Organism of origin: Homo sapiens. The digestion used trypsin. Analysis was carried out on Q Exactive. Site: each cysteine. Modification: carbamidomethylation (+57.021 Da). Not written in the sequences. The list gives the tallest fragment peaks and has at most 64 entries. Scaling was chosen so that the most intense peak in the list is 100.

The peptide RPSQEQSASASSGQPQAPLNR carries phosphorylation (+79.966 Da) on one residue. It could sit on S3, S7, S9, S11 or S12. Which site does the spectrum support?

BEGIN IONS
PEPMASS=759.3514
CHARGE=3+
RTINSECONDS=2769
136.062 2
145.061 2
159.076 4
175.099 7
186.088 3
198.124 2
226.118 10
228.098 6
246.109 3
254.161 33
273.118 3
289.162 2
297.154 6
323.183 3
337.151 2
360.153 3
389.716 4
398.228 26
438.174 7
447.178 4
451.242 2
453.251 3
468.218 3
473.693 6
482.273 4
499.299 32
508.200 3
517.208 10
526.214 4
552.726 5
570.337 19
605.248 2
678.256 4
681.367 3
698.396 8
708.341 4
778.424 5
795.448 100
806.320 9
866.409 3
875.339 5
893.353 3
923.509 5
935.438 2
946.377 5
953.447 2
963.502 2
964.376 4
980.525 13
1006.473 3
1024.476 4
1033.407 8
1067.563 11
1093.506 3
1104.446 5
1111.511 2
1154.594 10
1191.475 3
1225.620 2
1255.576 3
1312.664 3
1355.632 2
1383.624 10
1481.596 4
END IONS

S3, not S7, is consistent with b5 at 678.256 and b6 at 806.320. The evidence from b7 2+ at 447.178, b5 at 678.256 and b6 at 806.320 fits S3 and not S9. The observation of b7 2+ at 447.178, b6 at 806.320 and y11 at 1154.594 is consistent with S3 and inconsistent with S11. The location is S3: RPS(ph)QEQSASASSGQPQAPLNR.

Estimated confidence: almost certain
Assigned peaks:
int. SG	145.061
int. SA	159.076
int. GQ	186.088
int. QP-CO	198.124
int. QP	226.118
int. SAS-H2O	228.098
int. SAS	246.109
b2	254.161
int. SGQ	273.118
y2	289.162
int. PQA	297.154
b3-H3PO4	323.183
int. SSGQ	360.153
y7-NH3 2+	389.716
y7 2+	398.228
b7-H2O 2+	438.174
b7 2+	447.178
b4-H3PO4	451.242
b8-H2O 2+	473.693
y4-NH3	482.273
y4	499.299
b9-H2O 2+	517.208
b9 2+	526.214
b10-H2O 2+	552.726
y5	570.337
b11 2+	605.248
b5	678.256
y6-NH3	681.367
y6	698.396
b6-H3PO4	708.341
y7-NH3	778.424
y7	795.448
b6	806.320
b8-H3PO4	866.409
b7-H2O	875.339
b7	893.353
y8	923.509
b8-H2O	946.377
b9-H3PO4	953.447
y9-NH3	963.502
y9	980.525
b10-H3PO4	1024.476
b9-H2O	1033.407
y10	1067.563
b10-H2O	1104.446
b11-H3PO4	1111.511
y11	1154.594
b11-H2O	1191.475
y12	1225.620
b13-H3PO4	1255.576
y13	1312.664
b14-H3PO4	1383.624
b14	1481.596